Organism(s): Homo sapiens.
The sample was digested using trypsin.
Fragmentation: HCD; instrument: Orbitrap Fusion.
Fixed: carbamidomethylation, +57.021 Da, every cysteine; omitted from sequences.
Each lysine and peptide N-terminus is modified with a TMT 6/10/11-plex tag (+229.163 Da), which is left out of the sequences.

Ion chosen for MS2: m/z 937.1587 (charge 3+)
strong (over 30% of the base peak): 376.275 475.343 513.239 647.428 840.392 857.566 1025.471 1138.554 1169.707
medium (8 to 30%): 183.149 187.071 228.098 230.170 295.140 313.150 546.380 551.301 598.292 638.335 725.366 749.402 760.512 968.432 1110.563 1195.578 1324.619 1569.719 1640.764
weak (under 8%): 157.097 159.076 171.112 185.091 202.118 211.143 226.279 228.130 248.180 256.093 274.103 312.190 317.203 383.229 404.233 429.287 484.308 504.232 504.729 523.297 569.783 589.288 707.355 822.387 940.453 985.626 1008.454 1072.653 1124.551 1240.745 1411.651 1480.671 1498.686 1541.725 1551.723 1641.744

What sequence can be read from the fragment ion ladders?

Taking the precursor at m/z 937.1587 with its charge of 3+, we get a neutral mass of 2808.454 Da.

Here is the y series, read from the C-terminus and starting from water plus a proton (19.018):
y1 376.275: +357.257 = K(+229.16)
y2 475.343: +99.068 = V
y3 546.380: +71.037 = A
y4 647.428: +101.048 = T
y5 760.512: +113.084 = L/I
y6 857.566: +97.054 = P
y7 985.626: +128.060 = Q
y8 1072.653: +87.027 = S
y9 1169.707: +97.054 = P
y10 1240.745: +71.038 = A
Remaining mass between the last y ion and MH+: 1568.72 = residues not identified by this step

b ions read from the N-terminal end; the starting point is a proton (1.007):
b1 317.203: +316.196 = S with the terminal +229.16
b2 404.233: +87.030 = S
b3 551.301: +147.068 = F
b4 638.335: +87.034 = S
b5 725.366: +87.031 = S
b6 840.392: +115.026 = D
b8 1025.471: +185.079 = maybe A + N, or G + Q; order not shown
b9 1138.554: +113.083 = L/I
b10 1195.578: +57.024 = G
b11 1324.619: +129.041 = E
b12 1411.651: +87.032 = S
b13 1498.686: +87.035 = S
b14 1569.719: +71.033 = A
b15 1640.764: +71.045 = A

That gives SSFSSD<185.079>LGESSAAPSQPLTAVK; these steps do not settle the rest. Read L as L or I.

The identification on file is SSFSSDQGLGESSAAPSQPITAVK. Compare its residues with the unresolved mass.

185.079: QG, 185.080 by calculation
The whole peptide comes to 2808.455 Da, against 2808.454 measured.

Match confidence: almost certain, 99%
Fragment ions:
157.097,int(PS-CO)
159.076,int(SA)
171.112,int(GL)
183.149,int(PI-CO)
185.091,int(PS)
187.071,int(GE)
211.143,int(PI)
230.170,tag ion
256.093,int(GES-H2O)
274.103,int(GES)
295.140,int(PSQ-H2O)
312.190,int(PIT)
313.150,int(PSQ)
317.203,b1
376.275,y1
383.229,int(PITA)
404.233,b2
429.287,y6^2+
475.343,y2
484.308,y7-H2O^2+
546.380,y3
551.301,b3
638.335,b4
647.428,y4
707.355,b5-H2O
725.366,b5
760.512,y5
822.387,b6-H2O
840.392,b6
857.566,y6
985.626,y7
1008.454,b8-NH3
1025.471,b8
1072.653,y8
1110.563,a9
1138.554,b9
1169.707,y9
1195.578,b10
1240.745,y10
1324.619,b11
1411.651,b12
1480.671,b13-H2O
1498.686,b13
1541.725,a14
1551.723,b14-H2O
1569.719,b14
1640.764,b15